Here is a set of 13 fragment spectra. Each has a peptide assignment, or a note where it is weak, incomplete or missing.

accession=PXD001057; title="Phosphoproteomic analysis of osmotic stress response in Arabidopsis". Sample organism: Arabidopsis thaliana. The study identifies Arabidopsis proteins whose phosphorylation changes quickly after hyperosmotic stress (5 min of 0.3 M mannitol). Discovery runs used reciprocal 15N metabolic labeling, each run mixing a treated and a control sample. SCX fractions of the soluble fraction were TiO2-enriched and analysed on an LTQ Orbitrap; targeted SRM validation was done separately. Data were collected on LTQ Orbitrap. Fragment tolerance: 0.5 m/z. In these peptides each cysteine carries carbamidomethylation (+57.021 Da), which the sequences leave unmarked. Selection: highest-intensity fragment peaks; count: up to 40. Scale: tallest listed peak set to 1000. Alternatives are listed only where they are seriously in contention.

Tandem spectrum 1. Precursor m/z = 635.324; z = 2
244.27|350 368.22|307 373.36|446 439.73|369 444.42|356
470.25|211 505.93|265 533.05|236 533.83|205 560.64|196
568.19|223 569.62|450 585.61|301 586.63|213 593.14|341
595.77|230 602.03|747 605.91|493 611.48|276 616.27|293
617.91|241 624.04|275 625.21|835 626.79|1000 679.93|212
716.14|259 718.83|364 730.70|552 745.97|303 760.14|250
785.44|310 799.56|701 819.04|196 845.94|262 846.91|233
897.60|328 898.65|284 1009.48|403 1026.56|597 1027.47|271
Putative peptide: NQQ[Deamidated]VQNIAEPK - leaning, 75%; N[Deamidated]QQVQNIAEPK - doubtful, 10%; NQ[Deamidated]QVQNIAEPK - doubtful, 10%
The site of the modification is ambiguous.
Organism: Arabidopsis thaliana
Observed mass: 1268.633 Da
Peak annotations, assuming the first: prec-H2O^2+ 626.79, y7 799.56, b9 1026.56, y3 373.36, y4 444.42, y2 244.27, b8 897.60, y8 898.65, b9 M+1 1027.47

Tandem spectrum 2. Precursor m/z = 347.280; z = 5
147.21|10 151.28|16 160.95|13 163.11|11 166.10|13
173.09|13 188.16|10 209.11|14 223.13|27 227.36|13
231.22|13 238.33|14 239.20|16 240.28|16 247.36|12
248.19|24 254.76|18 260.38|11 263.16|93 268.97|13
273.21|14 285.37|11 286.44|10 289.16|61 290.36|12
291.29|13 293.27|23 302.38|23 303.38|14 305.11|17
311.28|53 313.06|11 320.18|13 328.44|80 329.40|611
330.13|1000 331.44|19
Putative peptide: unassigned
Observed mass: 1731.364 Da

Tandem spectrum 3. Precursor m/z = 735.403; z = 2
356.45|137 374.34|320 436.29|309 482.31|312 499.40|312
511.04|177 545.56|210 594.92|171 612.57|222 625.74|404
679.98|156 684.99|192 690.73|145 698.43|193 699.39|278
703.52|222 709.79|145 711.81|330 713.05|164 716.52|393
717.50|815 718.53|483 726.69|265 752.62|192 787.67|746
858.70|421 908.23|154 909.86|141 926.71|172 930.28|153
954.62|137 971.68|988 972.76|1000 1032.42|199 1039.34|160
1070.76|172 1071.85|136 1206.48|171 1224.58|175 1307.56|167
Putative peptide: N[Deamidated]GNLVLAELNGQVK - tentative, 50%; NGN[Deamidated]LVLAELNGQVK - tentative, 45%
The site of the modification is ambiguous.
Organism: Arabidopsis thaliana
Observed mass: 1468.791 Da
Peak annotations, assuming the first: y9 971.68, y7 787.67, y8 858.70, y3 374.34, b5 499.40, b5-NH3 482.31, prec-H2O^2+ 726.69, b6 612.57, y5 545.56, b12 1224.58, y10 1070.76, y9-NH3 954.62, y3-H2O 356.45, y10 M+1 1071.85

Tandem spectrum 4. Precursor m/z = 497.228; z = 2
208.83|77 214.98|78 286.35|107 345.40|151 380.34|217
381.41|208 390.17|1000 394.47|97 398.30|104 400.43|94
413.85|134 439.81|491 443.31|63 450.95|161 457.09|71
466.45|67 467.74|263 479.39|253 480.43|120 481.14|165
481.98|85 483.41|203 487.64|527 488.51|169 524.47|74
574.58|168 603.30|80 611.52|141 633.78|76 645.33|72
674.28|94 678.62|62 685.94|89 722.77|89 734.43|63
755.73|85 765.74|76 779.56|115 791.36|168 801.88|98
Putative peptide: unassigned
Observed mass: 992.441 Da

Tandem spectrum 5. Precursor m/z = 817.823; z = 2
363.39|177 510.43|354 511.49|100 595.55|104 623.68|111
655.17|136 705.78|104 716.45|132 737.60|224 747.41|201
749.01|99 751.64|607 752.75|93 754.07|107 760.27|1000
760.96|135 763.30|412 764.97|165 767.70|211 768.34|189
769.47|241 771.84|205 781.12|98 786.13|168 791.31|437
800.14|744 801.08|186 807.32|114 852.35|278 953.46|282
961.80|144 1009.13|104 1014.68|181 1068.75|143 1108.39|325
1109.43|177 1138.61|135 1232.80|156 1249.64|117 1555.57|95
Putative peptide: QPSSS[Phospho]DSENIM[Oxidation]STR - tentative, 40%; QPS[Phospho]SSDSENIM[Oxidation]STR - doubtful, 30%; QPSS[Phospho]SDSENIM[Oxidation]STR - doubtful, 25%
The site of the modification is ambiguous.
Observed mass: 1633.631 Da
Peak annotations, assuming the first: y4 510.43, y8 953.46, b7 769.47, y6 737.60, y3 363.39, y9 1068.75, y5 623.68, y13^2+ 754.07, y4 M+1 511.49

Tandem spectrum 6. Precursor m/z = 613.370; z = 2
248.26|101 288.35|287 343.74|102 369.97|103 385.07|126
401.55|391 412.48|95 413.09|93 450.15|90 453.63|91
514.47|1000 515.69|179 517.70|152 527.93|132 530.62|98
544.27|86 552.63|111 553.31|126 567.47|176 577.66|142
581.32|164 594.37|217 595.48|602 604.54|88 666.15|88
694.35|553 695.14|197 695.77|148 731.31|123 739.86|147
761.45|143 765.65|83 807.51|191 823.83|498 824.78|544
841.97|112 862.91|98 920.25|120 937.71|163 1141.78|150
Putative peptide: unidentified
Observed mass: 1224.725 Da

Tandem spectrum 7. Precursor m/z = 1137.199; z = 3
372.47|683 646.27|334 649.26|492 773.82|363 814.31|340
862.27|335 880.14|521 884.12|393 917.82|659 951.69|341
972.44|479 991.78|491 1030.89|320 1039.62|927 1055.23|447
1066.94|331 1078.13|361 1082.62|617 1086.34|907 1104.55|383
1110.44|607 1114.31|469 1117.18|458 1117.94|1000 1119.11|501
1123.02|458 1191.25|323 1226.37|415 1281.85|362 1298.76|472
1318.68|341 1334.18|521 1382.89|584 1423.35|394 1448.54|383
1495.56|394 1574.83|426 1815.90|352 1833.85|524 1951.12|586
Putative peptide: unknown
Observed mass: 3408.575 Da

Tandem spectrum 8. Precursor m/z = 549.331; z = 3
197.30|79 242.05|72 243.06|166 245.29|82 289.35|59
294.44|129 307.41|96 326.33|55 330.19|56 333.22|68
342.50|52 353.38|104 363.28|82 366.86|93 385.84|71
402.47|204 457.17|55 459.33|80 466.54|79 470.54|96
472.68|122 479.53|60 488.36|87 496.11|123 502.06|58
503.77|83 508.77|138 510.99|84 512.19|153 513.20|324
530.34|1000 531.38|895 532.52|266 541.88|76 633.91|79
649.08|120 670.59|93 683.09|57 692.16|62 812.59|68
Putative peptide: no reliable match
Observed mass: 1644.971 Da

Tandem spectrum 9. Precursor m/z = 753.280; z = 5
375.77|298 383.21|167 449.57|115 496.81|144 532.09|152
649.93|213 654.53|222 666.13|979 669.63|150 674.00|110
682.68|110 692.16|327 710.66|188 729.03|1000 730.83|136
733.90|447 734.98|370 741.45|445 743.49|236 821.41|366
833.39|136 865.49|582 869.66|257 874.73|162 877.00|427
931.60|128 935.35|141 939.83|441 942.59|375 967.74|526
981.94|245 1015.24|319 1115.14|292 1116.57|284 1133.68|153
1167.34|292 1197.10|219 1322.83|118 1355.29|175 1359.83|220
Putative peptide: unassigned
Observed mass: 3761.364 Da

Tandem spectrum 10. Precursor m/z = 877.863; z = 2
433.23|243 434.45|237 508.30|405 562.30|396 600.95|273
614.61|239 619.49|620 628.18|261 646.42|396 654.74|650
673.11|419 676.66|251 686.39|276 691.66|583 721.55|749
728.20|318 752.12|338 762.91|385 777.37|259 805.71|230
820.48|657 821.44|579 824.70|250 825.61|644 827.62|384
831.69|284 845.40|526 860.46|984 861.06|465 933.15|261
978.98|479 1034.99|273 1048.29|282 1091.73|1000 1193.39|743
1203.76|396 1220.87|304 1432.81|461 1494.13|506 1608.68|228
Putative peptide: ANDFSEGN[Deamidated]NNEEQSAK - tentative, 45%; ANDFSEGNN[Deamidated]NEEQSAK - tentative, 45%; ANDFSEGNNN[Deamidated]EEQSAK - doubtful, 5%
The site of the modification is ambiguous.
Organism: Arabidopsis thaliana
Observed mass: 1753.711 Da
Peak annotations, assuming the first: y10 1091.73, b7 721.55, y12^2+ 654.74, y6 691.66, b13-H2O 1432.81, y5 562.30, b6-H2O 646.42, y13^2+ 728.20, y11 1220.87, y4 433.23, y7 805.71, b15 1608.68

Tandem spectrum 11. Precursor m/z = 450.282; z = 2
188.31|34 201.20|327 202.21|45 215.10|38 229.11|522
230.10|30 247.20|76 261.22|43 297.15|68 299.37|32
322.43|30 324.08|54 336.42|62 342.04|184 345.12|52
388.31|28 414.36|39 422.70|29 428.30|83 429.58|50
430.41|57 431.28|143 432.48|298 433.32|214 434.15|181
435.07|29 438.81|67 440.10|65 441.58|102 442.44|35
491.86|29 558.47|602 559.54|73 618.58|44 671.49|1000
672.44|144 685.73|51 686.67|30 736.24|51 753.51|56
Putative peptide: N[Deamidated]ILKPSVK - fairly confident, 95%
Bonds covered: 4 of 7
Observed mass: 898.549 Da
Peak annotations: y6 671.49, y5 558.47, b2 229.11, a2 201.20, b3 342.04, y6 M+1 672.44, prec-H2O^2+ 441.58, y5 M+1 559.54, y4 430.41, b7 753.51

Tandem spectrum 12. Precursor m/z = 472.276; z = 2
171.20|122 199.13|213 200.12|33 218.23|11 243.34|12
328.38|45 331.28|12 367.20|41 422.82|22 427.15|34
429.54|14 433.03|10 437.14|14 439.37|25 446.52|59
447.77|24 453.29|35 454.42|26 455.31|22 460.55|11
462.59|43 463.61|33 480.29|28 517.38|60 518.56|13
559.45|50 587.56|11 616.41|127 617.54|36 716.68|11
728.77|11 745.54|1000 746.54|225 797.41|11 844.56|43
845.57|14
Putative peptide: VVEVDALAK - leaning, 70%; VVEVN[Deamidated]ALAK - doubtful, 20%
Another sequence also explains some of the peaks.
Observed mass: 942.537 Da
Peak annotations, assuming the first: y7 745.54, y7 M+1 746.54, b2 199.13, y6 616.41, a2 171.20, y5 517.38, b3 328.38, y8 844.56, y6 M+1 617.54, b4 427.15, y8^2+ 422.82, y8 M+1 845.57, y5 M+1 518.56, y3 331.28, y2 218.23

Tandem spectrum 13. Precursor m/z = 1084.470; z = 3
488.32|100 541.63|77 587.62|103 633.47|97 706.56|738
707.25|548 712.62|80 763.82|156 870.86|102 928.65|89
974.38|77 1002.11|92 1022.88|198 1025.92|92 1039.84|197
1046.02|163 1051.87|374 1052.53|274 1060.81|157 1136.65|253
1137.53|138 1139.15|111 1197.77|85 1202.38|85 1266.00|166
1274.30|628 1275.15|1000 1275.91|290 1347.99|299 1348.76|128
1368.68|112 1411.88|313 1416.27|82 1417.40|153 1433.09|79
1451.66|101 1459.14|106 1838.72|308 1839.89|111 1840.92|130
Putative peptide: not identified
Observed mass: 3250.388 Da